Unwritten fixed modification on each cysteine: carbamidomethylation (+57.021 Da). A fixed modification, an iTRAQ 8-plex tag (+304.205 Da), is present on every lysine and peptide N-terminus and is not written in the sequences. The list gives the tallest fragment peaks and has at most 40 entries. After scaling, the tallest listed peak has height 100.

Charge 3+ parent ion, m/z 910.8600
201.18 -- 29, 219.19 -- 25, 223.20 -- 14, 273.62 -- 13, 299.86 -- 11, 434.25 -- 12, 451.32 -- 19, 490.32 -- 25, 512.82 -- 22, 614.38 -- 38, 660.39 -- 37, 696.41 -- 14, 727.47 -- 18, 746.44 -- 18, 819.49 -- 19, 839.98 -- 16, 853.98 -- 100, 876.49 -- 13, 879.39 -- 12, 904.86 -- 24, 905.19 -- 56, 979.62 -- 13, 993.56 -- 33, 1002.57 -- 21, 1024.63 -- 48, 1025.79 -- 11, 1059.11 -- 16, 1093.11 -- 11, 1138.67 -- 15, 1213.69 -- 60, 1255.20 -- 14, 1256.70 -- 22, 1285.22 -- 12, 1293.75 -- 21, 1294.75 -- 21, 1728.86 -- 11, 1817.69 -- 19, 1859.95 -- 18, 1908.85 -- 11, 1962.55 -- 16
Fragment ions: 434.25: b1 | 451.32: y1 | 490.32: b3++ | 512.82: y6++ | 614.38: y2 | 660.39: b6++ | 727.47: y3 | 746.44: b8++ | 853.98: b10++ | 876.49: y13++ | 904.86: parent-H2O+++ | 905.19: parent-NH3+++ | 979.62: b3 | 993.56: b13-H2O++ | 1002.57: b13++ | 1024.63: y6 | 1059.11: b14++ | 1138.67: y7
Proposed sequence: ELKPQDATTNPSLIYK
ID confidence: high, 99%
Calculated mass: 2729.5732 Da
Precursor mass error: -5.5 ppm
Explained intensity: 57%
Bond coverage: 9 of 15
Neutral mass: 2729.558 Da

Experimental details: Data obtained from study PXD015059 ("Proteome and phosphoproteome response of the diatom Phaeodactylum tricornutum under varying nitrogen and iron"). Origin (species): Phaeodactylum tricornutum. Recorded for this sample: material: cells; fraction: fraction 1. The spectra were recorded on LTQ Orbitrap Velos.